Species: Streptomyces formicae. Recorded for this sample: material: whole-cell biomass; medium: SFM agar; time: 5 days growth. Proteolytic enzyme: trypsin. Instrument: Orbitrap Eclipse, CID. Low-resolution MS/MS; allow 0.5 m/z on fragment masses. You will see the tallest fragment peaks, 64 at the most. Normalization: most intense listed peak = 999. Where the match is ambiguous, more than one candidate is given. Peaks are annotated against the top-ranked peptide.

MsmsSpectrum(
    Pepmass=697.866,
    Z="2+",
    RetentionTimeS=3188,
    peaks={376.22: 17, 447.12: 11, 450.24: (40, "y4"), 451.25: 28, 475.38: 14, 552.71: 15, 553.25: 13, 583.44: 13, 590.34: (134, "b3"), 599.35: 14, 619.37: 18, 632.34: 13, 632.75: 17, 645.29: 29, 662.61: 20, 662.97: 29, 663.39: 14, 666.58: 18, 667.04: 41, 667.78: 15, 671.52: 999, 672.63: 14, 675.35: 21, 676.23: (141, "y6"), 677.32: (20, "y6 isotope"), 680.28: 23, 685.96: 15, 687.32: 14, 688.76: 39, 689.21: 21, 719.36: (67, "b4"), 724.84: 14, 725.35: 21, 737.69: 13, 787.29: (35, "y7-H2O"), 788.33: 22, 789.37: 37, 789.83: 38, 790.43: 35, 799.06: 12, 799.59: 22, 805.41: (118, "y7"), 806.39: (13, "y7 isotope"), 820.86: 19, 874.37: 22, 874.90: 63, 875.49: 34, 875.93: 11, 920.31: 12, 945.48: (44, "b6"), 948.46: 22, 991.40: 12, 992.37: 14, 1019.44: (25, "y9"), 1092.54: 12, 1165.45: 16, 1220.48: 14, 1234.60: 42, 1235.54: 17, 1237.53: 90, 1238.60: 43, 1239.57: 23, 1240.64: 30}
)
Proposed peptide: [TMTpro]-AVDEPEFGAR
Estimated probability: 99%
Next best: -
PTMs: a TMTpro tag on the N-terminus